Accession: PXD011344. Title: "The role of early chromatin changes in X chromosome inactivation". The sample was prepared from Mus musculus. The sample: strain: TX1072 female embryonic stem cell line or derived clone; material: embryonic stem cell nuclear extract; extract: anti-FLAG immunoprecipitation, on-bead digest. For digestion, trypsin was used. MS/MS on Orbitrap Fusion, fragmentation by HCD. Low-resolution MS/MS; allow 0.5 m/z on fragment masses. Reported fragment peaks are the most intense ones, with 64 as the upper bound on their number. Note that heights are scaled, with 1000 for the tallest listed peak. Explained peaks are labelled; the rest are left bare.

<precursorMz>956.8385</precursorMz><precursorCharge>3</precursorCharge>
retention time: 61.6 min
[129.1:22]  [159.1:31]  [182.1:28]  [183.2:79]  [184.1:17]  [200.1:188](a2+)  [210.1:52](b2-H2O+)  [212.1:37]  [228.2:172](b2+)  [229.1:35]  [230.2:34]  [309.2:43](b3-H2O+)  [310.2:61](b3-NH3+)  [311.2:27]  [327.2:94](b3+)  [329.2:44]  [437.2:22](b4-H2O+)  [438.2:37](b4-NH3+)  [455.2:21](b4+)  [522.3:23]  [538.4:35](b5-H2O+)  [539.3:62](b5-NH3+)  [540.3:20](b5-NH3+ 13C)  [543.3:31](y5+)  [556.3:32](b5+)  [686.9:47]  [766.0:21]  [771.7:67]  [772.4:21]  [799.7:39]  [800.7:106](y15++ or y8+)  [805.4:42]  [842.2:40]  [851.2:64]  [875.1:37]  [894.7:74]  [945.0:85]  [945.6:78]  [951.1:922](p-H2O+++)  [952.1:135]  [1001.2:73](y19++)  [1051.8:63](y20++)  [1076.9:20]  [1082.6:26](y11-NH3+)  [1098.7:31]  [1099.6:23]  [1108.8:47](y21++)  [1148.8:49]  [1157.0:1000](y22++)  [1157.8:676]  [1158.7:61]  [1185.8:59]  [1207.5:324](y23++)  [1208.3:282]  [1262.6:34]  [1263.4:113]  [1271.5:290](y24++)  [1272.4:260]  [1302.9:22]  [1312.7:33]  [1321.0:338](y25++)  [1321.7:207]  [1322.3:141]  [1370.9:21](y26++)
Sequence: QVVQTPNTVLSTPFRTPSN[Deamidated]GAEGLTPR
Reliability: 85%
Next best: anything else - 15%
Mods: deamidation on N19 | Elemental formula: C124H202N36O42 | Calculated mass: 2867.4777 Da | Mass error: +5.6 ppm